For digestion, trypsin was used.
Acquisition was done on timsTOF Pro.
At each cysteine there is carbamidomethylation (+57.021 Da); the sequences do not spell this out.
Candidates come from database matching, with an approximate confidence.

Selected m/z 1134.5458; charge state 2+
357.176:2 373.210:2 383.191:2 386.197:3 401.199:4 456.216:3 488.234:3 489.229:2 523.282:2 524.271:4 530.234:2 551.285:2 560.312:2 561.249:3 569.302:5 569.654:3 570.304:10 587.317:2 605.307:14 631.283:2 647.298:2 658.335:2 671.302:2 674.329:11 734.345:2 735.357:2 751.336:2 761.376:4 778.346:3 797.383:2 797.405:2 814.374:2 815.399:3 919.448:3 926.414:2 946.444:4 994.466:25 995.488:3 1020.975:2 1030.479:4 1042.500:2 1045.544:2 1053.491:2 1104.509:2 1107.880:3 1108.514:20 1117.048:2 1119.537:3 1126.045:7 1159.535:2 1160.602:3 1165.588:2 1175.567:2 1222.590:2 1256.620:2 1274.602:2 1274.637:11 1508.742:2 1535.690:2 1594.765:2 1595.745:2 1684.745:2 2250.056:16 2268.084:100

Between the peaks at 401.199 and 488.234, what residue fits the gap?
Measured gap 87.035 versus residue mass 87.032: a match to serine (S).

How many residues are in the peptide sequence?
Length: 21 residues.

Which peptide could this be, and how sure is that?
1. AIESSVSSANTLNPYEGWTNK, probability 99%

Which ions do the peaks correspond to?
373.210  a4
383.191  b4-H2O
401.199  b4
488.234  b5
569.302  b6-H2O
605.307  y5
674.329  b7
734.345  y6
761.376  b8
946.444  b10
994.466  y8
1030.479  b11-NH3
1042.500  y19^2+
1108.514  y9
1126.045  prec-NH3^2+
1160.602  b12
1256.620  b13-H2O
1274.637  b13
1594.765  y14
2268.084  prec